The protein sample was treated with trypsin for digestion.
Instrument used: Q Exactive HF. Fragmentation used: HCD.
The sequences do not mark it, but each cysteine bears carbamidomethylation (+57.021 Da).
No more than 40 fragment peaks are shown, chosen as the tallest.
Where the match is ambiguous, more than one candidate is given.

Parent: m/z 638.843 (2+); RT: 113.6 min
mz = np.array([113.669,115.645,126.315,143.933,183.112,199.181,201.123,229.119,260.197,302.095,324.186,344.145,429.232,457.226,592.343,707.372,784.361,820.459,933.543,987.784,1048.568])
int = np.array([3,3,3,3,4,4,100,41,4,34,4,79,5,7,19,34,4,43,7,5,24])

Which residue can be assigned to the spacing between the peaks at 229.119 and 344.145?
Here the gap is 115.026, a match for aspartate (D) with its residue mass of 115.027.

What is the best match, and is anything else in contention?
1) DLDILDGFQLK - 99%

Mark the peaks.
260.197  y2
592.343  y5
707.372  y6
820.459  y7
933.543  y8
1048.568  y9
229.119  b2
344.145  b3
457.226  b4
201.123  a2
429.232  a4